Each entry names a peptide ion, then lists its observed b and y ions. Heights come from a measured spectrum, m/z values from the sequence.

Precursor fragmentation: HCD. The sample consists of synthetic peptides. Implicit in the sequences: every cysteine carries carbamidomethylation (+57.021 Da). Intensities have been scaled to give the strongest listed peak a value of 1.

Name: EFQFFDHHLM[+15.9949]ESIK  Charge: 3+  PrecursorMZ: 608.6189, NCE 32
147.113  0.44 y1
260.197  0.11 y2
277.118  0.10 b2
347.229  0.19 y3
405.177  0.08 b3
437.229  0.13 y7++
476.271  0.10 y4
505.758  0.55 y8++
552.245  0.02 b4
563.271  0.32 y9++
601.275  0.02 b9++
623.307  0.16 y5
636.806  0.56 y10++
674.793  0.02 b10++
710.340  1.00 y11++
736.391  0.23 y6
739.314  0.03 b11++
774.369  0.22 y12++
847.903  0.05 y13++
873.450  0.28 y7
1010.509  0.07 y8
1125.536  0.05 y9

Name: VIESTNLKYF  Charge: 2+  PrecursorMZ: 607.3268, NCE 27
166.086  0.34 y1
213.160  0.49 b2
329.150  0.16 y2
342.202  0.10 b3
457.245  0.15 y3
684.372  0.06 y5
757.409  0.05 b7
785.419  0.07 y6
872.451  0.33 y7
1001.494  1.00 y8
1048.567  0.12 b9
1114.578  0.12 y9

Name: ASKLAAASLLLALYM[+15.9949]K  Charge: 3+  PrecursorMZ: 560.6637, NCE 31
147.113  0.09 y1
287.171  0.02 b3
294.148  0.24 y2
307.187  0.01 b7++
350.703  0.07 b8++
377.712  0.06 y6++
400.255  0.04 b4
407.245  0.08 b9++
434.254  0.03 y7++
457.212  0.41 y3
463.787  0.12 b10++
471.293  0.07 b5
520.329  0.04 b11++
542.330  0.14 b6
555.848  0.01 b12++
570.296  0.45 y4
613.367  0.15 b7
641.333  1.00 y5
700.399  0.42 b8
754.417  0.77 y6
813.483  0.59 b9
867.501  0.25 y7
926.567  0.30 b10
980.585  0.02 y8
1039.651  0.03 b11
1110.688  0.03 b12

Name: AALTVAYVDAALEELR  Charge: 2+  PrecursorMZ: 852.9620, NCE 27
143.081  0.03 b2
175.119  0.05 y1
256.166  0.14 b3
288.203  0.07 y2
357.213  0.28 b4
417.246  0.07 y3
456.282  0.18 b5
527.319  0.16 b6
546.288  0.14 y4
659.372  0.14 y5
674.859  0.01 y12++
690.382  0.08 b7
725.383  0.01 y13++
730.409  0.15 y6
781.925  0.01 y14++
789.451  0.03 b8
801.446  0.20 y7
904.477  0.03 b9
916.473  0.53 y8
975.515  0.02 b10
1015.542  0.55 y9
1046.552  0.01 b11
1178.605  0.75 y10
1249.642  1.00 y11
1348.711  0.23 y12
1449.758  0.11 y13

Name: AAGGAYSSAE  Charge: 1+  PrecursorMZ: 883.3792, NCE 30
143.081  0.04 b2
148.060  0.14 y1
219.098  0.16 y2
257.124  0.66 b4
306.130  0.18 y3
328.162  1.00 b5
393.162  0.16 y4
491.225  0.51 b6
556.225  0.22 y5
578.257  0.17 b7
665.289  0.08 b8
736.326  0.09 b9

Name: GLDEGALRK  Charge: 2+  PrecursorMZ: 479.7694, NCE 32
147.113  0.14 y1
171.113  0.35 b2
244.171  0.02 y4++
272.682  0.05 y5++
286.140  0.32 b3
303.214  0.06 y2
337.203  0.10 y6++
394.717  0.26 y7++
415.182  0.02 b4
416.298  0.05 y3
451.259  0.07 y8++
487.335  0.11 y4
544.357  0.76 y5
673.399  0.54 y6
788.426  1.00 y7
812.426  0.03 b8

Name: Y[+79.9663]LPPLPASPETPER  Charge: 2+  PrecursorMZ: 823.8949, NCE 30
175.119  0.01 y1
357.121  0.03 b2
401.214  0.01 y3
454.174  0.01 b3
492.243  0.04 y9++
502.262  0.02 y4
551.227  0.02 b4
597.312  0.02 y11++
645.838  1.00 y12++
664.311  0.01 b5
728.357  0.03 y6
815.389  0.02 y7
983.479  0.28 y9
1096.563  0.02 y10
1193.616  0.08 y11
1290.669  0.03 y12

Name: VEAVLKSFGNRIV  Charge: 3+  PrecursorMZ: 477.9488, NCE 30
118.086  0.04 y1
229.118  0.47 b2
231.170  0.01 y2
300.155  0.22 b3
387.271  0.02 y3
399.224  0.02 b4
460.769  0.25 y8++
501.314  0.03 y4
517.311  0.30 y9++
558.336  0.22 y5
566.846  0.12 y10++
602.364  1.00 y11++
657.880  0.19 b12++
666.885  0.62 y12++
705.404  0.21 y6
792.436  0.83 y7
920.531  0.27 y8
1033.615  0.13 y9

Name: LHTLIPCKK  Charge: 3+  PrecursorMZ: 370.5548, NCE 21
147.113  0.02 y1
251.150  0.16 b2
266.649  0.44 y4++
275.208  0.04 y2
323.191  0.02 y5++
352.198  0.13 b3
430.257  0.16 y7++
435.238  0.10 y3
465.282  0.51 b4
482.276  0.01 b8++
498.787  0.15 y8++
532.291  1.00 y4
578.366  0.08 b5
645.375  0.04 y5

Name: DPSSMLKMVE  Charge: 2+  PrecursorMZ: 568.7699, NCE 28
148.060  1.00 y1
213.087  0.33 b2
247.129  0.21 y2
300.119  0.14 b3
378.169  0.05 y3
387.151  0.07 b4
445.709  0.08 b8++
495.243  0.13 b9++
506.264  0.19 y4
511.256  0.18 y9++
518.192  0.06 b5
619.348  0.19 y5
631.276  0.13 b6
750.389  0.20 y6
759.371  0.14 b7
890.411  0.29 b8
924.453  0.28 y8
989.479  0.22 b9

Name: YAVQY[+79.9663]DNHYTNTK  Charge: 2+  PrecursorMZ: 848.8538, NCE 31
147.113  0.10 y1
235.108  1.00 b2
248.160  0.25 y2
334.176  0.19 b3
362.203  0.15 y3
463.251  0.43 y4
618.240  0.08 y9++
626.314  0.25 y5
682.269  0.19 y10++
731.804  0.56 y11++
763.373  0.07 y6
767.322  0.18 y12++
877.416  0.10 y7
992.443  0.22 y8
1234.456  0.08 b9
1235.473  0.53 y9
1363.531  0.14 y10